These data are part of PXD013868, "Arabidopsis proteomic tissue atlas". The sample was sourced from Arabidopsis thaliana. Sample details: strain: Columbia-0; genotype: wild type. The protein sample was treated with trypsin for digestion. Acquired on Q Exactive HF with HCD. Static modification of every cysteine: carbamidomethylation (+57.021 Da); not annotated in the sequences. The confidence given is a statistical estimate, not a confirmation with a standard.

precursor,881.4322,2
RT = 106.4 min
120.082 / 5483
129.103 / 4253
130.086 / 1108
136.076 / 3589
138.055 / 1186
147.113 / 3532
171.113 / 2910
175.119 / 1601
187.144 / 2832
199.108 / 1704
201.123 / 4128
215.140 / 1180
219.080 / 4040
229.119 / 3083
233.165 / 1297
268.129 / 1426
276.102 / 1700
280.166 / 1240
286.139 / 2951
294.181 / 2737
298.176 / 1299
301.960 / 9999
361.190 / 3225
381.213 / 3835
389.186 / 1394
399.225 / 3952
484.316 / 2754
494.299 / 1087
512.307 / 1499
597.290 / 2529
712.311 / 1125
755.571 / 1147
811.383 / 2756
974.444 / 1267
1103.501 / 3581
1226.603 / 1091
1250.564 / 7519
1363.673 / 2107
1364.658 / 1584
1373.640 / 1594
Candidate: TPSLIFEYVN(deam)STDFK (99%)
Theoretical neutral mass: 1760.8509 Da
Intensity explained: 64%
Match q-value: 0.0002
Observed mass: 1760.850 Da
Identified fragments:
- imm(F), 120.082
- y1-H2O, 129.103
- y1-NH3, 130.086
- imm(Y), 136.076
- y1, 147.113
- a2, 171.113
- b2, 199.108
- SL internal, 201.123
- b3-H2O, 268.129
- PSL-H2O internal, 280.166
- b3, 286.139
- y2, 294.181
- PSL internal, 298.176
- b4-H2O, 381.213
- b4, 399.225
- a5, 484.316
- b5-H2O, 494.299
- b5, 512.307
- y5, 597.290
- y6, 712.311
- y7, 811.383
- y8, 974.444
- y9, 1103.501
- y10, 1250.564